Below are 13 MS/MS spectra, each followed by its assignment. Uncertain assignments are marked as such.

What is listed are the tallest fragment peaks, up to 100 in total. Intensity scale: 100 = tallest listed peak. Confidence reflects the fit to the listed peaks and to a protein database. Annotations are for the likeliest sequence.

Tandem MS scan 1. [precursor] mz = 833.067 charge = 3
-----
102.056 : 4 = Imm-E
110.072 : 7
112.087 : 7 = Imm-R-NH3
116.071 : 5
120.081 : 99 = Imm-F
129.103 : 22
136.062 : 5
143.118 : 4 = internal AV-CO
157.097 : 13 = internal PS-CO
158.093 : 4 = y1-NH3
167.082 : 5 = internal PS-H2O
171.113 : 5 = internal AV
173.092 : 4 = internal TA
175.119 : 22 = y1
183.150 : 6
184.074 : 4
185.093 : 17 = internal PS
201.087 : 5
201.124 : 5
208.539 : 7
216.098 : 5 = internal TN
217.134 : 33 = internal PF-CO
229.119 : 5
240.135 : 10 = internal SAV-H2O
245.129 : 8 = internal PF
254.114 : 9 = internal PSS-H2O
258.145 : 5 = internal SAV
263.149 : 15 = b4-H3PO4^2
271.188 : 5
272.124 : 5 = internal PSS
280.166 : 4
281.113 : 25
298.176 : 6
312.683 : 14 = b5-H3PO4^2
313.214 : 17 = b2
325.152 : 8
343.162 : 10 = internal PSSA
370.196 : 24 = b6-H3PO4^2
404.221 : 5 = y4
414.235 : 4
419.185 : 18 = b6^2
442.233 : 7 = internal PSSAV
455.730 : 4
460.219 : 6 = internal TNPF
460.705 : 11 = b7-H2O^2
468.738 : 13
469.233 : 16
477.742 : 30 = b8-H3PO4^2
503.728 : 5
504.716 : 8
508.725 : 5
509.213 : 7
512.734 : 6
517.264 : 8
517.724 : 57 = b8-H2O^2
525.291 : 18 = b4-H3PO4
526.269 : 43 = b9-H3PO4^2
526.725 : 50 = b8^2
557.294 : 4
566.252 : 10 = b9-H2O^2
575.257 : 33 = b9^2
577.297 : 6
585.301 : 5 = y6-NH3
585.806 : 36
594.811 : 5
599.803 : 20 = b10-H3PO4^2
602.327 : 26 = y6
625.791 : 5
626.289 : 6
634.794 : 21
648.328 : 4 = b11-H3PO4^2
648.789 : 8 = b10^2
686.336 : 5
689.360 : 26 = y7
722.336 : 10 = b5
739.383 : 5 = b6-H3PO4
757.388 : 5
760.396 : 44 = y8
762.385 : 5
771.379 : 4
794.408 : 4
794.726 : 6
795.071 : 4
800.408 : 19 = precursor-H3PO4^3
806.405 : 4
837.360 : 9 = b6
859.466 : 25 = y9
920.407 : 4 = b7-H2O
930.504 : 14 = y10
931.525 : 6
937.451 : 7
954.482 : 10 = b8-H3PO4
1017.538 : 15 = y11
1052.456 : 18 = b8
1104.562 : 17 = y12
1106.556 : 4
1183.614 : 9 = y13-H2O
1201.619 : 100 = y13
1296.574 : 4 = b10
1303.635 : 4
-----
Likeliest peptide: RRET[Phospho]VDTNPFPSSAVASPTTAGR (confidence 0.99)
Share of listed intensity explained: 75%; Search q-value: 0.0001; Species: Neurospora crassa

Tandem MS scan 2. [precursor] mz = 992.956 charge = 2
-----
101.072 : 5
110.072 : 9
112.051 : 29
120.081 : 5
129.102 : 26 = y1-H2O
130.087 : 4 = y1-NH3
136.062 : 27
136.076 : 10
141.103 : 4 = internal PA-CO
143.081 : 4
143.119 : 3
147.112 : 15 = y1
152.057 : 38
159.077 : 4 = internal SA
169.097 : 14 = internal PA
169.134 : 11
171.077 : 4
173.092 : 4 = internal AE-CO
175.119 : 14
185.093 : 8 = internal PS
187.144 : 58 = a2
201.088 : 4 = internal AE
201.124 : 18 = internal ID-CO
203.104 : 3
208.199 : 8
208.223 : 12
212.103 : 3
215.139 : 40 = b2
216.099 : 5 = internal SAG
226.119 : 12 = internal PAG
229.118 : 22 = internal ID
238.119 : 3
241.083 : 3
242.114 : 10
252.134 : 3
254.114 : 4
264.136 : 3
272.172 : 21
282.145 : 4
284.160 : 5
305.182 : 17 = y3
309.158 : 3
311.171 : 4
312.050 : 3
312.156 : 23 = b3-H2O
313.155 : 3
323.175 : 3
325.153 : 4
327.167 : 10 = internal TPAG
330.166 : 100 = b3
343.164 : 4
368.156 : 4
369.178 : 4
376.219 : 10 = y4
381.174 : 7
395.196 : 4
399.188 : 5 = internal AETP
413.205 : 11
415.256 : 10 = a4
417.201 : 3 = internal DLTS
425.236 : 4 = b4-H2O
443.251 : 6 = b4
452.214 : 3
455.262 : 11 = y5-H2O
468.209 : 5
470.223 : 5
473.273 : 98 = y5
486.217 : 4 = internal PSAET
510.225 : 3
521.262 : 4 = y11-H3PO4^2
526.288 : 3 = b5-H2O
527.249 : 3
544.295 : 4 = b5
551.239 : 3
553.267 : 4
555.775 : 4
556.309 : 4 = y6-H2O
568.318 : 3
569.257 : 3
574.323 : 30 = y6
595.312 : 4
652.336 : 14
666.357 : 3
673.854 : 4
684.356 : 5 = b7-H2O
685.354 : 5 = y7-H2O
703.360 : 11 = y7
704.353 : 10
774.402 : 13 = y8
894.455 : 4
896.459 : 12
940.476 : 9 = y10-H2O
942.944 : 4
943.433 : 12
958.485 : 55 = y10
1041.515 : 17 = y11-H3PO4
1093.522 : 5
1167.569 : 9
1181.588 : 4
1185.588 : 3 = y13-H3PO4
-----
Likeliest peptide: TIDLTSAGST[Phospho]PSAETPAGTK (confidence 0.95)
Share of listed intensity explained: 63%; Species: Neurospora crassa

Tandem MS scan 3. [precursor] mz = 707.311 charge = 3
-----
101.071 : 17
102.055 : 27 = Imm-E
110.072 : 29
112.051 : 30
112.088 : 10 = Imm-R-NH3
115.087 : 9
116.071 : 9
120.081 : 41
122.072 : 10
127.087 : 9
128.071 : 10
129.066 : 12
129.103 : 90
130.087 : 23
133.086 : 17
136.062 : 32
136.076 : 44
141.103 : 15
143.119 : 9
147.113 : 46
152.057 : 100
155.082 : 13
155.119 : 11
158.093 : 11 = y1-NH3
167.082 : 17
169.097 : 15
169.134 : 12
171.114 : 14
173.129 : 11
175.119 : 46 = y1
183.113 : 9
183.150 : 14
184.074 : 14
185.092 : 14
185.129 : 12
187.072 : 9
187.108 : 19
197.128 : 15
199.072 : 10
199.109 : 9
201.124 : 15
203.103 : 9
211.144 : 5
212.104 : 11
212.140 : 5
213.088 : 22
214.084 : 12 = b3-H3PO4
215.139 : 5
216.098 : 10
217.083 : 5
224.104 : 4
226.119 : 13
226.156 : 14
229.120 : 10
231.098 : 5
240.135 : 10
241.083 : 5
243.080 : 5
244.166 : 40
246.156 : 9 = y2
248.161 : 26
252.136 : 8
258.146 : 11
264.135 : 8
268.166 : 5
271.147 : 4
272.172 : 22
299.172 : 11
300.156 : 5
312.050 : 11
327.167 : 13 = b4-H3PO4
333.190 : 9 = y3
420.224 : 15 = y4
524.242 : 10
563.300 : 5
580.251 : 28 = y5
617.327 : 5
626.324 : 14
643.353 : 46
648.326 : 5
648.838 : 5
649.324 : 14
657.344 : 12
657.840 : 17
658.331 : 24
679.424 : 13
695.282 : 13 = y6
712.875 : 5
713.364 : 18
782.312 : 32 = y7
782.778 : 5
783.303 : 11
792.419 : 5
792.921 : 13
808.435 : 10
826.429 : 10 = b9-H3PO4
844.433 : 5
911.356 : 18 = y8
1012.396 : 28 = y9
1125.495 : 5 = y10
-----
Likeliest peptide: SGS[Phospho]ISLGELALTESDC[Carbamidomethyl]SSAR (confidence 0.40); alternatively S[Phospho]GSISLGELALTESDC[Carbamidomethyl]SSAR (confidence 0.25); alternatively SGSIS[Phospho]LGELALTESDC[Carbamidomethyl]SSAR (confidence 0.25)
The fragments leave the site open.
Species: Neurospora crassa

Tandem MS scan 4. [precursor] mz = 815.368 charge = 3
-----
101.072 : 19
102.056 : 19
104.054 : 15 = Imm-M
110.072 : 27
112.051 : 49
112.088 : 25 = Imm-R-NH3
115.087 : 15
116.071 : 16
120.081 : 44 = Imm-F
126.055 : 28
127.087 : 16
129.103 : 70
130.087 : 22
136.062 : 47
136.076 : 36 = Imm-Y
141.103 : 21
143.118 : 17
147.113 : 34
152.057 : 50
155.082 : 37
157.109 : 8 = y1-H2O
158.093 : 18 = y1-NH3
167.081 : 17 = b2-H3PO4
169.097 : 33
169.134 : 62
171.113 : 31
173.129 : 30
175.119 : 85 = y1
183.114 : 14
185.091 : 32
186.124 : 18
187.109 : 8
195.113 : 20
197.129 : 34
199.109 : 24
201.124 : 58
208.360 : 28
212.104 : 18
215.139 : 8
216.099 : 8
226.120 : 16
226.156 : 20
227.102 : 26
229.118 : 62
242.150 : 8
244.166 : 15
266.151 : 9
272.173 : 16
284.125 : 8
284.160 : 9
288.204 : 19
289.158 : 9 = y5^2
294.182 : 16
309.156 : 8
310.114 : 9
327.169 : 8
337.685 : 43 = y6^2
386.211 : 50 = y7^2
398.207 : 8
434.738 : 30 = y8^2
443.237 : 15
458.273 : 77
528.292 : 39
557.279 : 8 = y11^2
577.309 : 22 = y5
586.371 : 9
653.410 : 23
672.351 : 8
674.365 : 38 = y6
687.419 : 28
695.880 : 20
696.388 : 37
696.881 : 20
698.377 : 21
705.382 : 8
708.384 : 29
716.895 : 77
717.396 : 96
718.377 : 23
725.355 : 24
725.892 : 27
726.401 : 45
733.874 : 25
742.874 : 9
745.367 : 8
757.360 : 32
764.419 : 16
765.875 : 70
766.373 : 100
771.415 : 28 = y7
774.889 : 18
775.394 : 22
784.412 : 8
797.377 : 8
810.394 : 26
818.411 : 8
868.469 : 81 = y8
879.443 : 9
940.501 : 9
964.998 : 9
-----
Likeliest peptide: S[Phospho]PSVNTFSTVSSGGGMPPPPAAYR (confidence 0.50); alternatively SPS[Phospho]VNTFSTVSSGGGMPPPPAAYR (confidence 0.15); alternatively SPSVNTFSTVS[Phospho]SGGGMPPPPAAYR (confidence 0.05); alternatively SPSVNT[Phospho]FSTVSSGGGMPPPPAAYR (confidence 0.05)
The fragments leave the site open.

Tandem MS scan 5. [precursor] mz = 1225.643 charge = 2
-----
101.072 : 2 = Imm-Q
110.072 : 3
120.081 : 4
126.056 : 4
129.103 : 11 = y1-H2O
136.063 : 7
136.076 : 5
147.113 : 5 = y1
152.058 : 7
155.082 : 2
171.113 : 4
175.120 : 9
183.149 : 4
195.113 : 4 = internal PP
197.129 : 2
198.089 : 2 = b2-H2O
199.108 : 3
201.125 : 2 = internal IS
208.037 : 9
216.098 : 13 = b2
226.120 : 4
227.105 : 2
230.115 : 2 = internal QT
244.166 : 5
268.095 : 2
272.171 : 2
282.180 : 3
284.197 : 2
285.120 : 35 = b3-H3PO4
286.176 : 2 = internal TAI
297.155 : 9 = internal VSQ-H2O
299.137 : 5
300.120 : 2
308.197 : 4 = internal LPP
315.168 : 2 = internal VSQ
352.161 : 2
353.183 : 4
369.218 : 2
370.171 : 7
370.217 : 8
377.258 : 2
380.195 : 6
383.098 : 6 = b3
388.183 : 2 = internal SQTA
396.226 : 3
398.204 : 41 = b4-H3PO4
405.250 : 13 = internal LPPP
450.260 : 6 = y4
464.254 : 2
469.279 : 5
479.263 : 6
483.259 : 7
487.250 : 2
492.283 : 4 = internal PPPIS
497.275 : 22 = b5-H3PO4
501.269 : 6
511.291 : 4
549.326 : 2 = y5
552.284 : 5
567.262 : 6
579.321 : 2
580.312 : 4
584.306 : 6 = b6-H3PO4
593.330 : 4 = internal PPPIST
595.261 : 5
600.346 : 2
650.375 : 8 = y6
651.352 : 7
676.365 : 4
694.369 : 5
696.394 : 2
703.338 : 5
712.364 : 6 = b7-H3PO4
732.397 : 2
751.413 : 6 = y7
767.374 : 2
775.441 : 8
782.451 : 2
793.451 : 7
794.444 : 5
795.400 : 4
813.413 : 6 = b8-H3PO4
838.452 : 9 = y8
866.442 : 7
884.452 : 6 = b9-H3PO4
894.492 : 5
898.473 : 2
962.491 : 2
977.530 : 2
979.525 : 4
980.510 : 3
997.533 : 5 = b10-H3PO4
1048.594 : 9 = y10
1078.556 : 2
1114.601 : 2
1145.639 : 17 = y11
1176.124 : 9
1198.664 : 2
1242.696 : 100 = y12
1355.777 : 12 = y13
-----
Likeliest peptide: TNS[Phospho]IVSQTAILPPPISTTVTTTK (confidence 0.95)
Share of listed intensity explained: 58%; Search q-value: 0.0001; Species: Neurospora crassa

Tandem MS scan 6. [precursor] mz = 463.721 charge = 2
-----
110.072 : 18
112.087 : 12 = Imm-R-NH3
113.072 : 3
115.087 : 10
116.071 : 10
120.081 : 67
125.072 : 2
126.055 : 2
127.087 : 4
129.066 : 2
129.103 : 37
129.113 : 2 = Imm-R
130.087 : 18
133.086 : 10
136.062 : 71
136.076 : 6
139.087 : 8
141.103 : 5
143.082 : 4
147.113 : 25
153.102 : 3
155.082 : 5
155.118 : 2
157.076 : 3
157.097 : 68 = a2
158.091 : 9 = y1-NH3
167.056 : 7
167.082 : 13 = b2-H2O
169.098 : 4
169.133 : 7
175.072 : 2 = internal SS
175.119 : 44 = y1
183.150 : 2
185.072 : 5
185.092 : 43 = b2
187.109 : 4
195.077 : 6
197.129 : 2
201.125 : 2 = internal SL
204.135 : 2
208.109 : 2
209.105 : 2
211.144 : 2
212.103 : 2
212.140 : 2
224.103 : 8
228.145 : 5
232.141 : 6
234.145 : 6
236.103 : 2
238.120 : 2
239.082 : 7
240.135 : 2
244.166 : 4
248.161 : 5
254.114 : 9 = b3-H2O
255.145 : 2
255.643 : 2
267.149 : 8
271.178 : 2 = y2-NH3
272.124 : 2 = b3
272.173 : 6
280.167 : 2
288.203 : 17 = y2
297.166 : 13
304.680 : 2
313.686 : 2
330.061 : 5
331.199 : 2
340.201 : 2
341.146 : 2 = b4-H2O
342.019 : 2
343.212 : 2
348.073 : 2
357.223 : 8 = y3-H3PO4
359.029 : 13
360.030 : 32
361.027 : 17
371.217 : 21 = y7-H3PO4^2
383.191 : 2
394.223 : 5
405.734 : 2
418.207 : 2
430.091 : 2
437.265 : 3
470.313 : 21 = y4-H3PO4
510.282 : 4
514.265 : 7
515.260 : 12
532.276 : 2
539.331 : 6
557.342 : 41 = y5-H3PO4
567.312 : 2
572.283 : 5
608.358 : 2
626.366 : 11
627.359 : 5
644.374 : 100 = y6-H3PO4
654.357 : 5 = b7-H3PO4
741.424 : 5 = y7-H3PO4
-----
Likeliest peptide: SPSSLS[Phospho]LR (confidence 0.95)
Share of listed intensity explained: 42%; Species: Neurospora crassa

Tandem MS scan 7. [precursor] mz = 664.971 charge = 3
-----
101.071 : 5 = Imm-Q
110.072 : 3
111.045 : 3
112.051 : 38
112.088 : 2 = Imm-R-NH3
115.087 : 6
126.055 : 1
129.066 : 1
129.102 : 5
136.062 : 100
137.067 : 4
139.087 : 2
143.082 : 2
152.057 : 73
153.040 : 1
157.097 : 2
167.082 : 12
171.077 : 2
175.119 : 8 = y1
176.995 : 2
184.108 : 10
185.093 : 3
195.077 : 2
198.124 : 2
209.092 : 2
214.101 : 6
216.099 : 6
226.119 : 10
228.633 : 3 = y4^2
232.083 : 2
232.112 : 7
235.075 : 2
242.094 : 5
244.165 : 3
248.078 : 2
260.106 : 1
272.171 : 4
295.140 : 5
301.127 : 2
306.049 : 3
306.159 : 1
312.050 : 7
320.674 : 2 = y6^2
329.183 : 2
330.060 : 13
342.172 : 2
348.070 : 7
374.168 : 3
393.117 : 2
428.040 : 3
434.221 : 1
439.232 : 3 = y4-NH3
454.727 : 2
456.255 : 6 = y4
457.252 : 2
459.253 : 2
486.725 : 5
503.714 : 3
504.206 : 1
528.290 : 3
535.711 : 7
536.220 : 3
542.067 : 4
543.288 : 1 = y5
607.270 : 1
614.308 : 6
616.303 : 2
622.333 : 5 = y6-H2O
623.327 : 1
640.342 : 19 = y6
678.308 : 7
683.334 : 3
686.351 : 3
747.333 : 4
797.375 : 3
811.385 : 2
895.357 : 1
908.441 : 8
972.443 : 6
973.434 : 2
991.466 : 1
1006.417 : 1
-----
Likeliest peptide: ATQQGS[Phospho]PTSTSGAVPSPPSR (confidence 0.30); alternatively ATQQGSPTSTS[Phospho]GAVPSPPSR (confidence 0.10); alternatively ATQQGSPTST[Phospho]SGAVPSPPSR (confidence 0.05); alternatively ATQQGSPTS[Phospho]TSGAVPSPPSR (confidence 0.05)
The fragments leave the site open.

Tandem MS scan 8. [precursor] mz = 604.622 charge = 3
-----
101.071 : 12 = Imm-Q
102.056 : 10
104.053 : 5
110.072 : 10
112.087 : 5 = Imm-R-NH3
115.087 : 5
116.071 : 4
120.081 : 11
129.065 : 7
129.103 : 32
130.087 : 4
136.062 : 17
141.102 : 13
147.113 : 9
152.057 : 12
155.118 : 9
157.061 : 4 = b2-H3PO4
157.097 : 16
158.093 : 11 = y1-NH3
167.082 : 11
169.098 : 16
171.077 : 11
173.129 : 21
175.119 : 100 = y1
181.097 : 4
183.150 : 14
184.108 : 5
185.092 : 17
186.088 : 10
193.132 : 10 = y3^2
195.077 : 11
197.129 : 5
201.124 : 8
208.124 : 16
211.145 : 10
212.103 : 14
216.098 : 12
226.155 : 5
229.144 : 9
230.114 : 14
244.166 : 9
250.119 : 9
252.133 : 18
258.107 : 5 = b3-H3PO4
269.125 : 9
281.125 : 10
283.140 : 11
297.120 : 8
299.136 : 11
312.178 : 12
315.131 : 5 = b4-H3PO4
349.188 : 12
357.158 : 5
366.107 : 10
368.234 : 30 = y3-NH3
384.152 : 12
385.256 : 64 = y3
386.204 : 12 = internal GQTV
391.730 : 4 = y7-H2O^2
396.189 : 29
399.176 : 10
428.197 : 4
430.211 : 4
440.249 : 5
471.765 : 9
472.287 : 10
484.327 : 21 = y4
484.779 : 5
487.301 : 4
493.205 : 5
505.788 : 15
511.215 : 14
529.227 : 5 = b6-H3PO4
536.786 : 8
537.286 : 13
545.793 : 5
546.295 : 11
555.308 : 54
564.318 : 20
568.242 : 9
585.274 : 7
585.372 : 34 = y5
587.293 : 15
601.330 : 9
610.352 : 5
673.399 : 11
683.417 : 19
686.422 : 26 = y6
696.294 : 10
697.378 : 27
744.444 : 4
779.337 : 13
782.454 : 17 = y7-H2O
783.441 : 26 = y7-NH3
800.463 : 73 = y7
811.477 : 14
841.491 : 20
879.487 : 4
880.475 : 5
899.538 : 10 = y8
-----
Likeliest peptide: SS[Phospho]TGVDGQTVNTTVPIR (confidence 0.55); alternatively S[Phospho]STGVDGQTVNTTVPIR (confidence 0.25); alternatively SST[Phospho]GVDGQTVNTTVPIR (confidence 0.10)
The fragments leave the site open.
Species: Neurospora crassa

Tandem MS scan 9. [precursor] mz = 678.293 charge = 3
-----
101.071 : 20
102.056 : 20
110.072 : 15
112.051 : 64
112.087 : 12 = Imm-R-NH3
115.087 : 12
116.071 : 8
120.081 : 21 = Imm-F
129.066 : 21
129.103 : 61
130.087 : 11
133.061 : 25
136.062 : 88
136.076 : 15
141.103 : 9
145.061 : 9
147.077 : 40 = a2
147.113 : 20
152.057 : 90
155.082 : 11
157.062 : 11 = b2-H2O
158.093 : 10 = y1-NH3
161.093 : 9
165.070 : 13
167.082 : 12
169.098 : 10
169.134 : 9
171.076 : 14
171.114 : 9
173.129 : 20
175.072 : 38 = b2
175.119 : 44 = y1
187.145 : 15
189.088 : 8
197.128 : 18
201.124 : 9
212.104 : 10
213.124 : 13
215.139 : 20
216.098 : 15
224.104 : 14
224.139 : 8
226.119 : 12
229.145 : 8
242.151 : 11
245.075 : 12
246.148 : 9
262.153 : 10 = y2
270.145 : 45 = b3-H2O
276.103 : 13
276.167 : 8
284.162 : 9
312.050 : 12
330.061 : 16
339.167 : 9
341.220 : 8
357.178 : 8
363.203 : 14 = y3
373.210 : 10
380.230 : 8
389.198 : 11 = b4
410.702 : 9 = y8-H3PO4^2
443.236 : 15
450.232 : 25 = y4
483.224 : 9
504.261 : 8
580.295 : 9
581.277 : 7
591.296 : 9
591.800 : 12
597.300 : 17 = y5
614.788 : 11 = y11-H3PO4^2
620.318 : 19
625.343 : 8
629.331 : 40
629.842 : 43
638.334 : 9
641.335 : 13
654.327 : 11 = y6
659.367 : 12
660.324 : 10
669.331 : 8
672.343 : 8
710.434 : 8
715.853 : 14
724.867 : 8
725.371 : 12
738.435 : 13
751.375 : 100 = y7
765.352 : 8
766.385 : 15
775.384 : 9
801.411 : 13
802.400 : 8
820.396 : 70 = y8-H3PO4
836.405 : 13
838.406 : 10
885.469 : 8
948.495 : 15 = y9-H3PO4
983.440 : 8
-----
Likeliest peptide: SSLTSGSSS[Phospho]IKS[Phospho]PGFSTSR (confidence 0.60); alternatively SSLTS[Phospho]GSSSIKS[Phospho]PGFSTSR (confidence 0.20); alternatively SSLTSGSS[Phospho]SIKS[Phospho]PGFSTSR (confidence 0.10); alternatively SSLTSGS[Phospho]SSIKS[Phospho]PGFSTSR (confidence 0.10)
The fragments leave the site open.
Species: Neurospora crassa

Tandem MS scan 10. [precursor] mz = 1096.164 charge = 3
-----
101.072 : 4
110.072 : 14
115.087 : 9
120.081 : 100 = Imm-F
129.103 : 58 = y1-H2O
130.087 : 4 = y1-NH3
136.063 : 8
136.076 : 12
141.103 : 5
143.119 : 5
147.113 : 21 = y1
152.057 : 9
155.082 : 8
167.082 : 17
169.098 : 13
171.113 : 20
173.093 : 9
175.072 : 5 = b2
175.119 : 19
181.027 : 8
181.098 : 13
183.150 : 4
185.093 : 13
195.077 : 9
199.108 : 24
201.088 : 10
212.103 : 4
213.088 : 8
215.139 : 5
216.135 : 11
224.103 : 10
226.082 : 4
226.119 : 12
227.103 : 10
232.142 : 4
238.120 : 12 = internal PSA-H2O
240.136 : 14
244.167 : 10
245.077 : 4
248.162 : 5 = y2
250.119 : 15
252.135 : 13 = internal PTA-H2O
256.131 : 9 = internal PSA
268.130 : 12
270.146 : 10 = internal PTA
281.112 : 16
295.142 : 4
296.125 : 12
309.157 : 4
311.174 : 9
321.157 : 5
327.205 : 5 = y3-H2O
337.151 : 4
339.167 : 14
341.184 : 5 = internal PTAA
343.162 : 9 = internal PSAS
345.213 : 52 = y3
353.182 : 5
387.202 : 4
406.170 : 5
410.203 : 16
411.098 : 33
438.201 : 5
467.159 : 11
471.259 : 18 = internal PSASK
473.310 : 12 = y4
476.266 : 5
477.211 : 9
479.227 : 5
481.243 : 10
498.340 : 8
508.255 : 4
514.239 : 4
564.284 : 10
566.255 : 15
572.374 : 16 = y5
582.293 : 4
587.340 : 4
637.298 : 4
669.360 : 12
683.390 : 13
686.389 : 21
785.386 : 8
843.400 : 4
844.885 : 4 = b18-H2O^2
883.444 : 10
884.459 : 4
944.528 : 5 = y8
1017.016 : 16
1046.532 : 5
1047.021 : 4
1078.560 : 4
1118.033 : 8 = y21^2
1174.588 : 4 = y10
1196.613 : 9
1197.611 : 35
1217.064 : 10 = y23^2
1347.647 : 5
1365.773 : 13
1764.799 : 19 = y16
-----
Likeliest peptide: SSSPTAAAT[Phospho]PTPSASKPSSGFDDDAWDVKPTK (confidence 0.35); alternatively SSS[Phospho]PTAAATPTPSASKPSSGFDDDAWDVKPTK (confidence 0.25); alternatively SSSPTAAATPT[Phospho]PSASKPSSGFDDDAWDVKPTK (confidence 0.15); alternatively SSSPT[Phospho]AAATPTPSASKPSSGFDDDAWDVKPTK (confidence 0.10)
The fragments leave the site open.
Species: Neurospora crassa

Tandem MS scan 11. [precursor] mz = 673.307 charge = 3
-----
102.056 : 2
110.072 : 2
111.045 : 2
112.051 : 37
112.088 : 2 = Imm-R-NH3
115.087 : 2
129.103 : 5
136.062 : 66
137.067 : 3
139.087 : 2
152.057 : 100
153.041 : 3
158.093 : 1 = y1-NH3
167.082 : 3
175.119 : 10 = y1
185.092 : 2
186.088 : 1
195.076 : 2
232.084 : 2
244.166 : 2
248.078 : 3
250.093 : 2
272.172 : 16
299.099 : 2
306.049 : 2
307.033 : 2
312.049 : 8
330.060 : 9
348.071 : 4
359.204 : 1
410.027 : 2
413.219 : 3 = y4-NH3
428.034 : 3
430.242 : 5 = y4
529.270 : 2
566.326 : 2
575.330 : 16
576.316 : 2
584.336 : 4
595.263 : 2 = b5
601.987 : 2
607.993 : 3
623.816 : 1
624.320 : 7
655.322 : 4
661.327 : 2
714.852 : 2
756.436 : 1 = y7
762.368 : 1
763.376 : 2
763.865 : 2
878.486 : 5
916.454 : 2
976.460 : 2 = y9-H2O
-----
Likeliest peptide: RTS[Phospho]AVPSSTGAS[Phospho]PTKPSAR (confidence 0.25); alternatively RT[Phospho]SAVPSSTGAS[Phospho]PTKPSAR (confidence 0.15)
The fragments leave the site open.

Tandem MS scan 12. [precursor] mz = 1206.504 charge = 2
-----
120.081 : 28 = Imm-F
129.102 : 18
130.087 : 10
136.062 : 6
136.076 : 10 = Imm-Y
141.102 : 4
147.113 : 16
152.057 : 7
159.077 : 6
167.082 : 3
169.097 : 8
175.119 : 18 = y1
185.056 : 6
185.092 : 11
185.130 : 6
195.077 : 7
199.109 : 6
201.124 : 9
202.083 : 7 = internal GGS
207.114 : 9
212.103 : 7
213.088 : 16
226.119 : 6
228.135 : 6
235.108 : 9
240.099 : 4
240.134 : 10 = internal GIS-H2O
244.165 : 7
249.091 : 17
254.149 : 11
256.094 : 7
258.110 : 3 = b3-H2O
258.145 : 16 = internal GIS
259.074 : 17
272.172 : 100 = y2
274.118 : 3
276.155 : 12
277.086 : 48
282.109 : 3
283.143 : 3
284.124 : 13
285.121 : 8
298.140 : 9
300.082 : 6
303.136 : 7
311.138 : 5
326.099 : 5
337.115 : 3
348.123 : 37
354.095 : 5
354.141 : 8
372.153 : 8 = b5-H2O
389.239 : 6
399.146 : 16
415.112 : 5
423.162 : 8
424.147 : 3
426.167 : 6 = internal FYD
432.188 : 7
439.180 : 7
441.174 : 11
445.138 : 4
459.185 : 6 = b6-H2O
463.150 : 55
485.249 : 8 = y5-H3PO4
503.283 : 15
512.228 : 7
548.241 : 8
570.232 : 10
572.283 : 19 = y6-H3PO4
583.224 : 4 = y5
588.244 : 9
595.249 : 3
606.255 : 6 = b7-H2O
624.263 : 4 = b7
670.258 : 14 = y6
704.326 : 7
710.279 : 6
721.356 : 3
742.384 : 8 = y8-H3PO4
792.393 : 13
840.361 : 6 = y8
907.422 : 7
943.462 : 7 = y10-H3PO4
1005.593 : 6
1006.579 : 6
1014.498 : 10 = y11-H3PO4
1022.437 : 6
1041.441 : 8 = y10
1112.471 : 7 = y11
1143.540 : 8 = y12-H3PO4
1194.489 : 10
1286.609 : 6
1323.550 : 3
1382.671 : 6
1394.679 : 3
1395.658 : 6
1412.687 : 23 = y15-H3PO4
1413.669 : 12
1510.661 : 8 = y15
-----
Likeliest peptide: SSTGGSFYDPTAEASNGISGSS[Phospho]PR (confidence 0.85)
Share of listed intensity explained: 34%; Species: Neurospora crassa

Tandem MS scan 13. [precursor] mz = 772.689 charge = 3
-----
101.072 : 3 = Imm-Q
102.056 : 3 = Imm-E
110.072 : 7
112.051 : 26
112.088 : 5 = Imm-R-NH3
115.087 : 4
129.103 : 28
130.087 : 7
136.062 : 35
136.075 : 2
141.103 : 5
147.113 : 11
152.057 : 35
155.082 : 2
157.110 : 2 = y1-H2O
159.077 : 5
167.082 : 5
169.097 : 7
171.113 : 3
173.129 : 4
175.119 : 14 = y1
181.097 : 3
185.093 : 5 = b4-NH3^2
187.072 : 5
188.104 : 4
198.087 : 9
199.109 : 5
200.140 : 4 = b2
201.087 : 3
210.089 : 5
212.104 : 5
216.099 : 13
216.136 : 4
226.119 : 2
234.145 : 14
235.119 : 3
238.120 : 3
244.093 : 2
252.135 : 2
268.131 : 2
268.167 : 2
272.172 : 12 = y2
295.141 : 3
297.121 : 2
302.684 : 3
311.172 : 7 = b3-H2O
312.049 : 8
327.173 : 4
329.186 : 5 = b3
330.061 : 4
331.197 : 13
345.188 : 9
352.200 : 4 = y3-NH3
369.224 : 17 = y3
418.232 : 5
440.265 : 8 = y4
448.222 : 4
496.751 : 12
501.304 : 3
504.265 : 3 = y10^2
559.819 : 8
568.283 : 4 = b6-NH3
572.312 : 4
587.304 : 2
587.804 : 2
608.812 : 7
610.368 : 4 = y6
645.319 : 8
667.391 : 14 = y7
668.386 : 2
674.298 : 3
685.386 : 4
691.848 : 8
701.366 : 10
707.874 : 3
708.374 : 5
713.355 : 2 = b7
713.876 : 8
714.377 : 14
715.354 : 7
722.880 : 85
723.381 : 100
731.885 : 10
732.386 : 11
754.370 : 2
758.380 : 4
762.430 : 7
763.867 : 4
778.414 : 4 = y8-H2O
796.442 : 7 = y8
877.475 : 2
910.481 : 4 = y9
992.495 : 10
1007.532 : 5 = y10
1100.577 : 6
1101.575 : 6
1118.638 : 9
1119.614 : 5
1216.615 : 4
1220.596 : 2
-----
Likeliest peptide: AKEGQAQGEGATT[Phospho]PNEGGLAPPR (confidence 0.60); alternatively AKEGQAQGEGAT[Phospho]TPNEGGLAPPR (confidence 0.30)
The fragments leave the site open.
Species: Neurospora crassa

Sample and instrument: Species sampled: Neurospora crassa. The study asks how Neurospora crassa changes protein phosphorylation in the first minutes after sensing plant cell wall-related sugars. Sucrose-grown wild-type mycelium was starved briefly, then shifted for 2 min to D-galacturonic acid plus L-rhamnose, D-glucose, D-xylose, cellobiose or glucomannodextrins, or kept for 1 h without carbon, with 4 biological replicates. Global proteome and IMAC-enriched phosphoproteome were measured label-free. Cleavage enzyme: trypsin. The mass spectrometer was Q Exactive.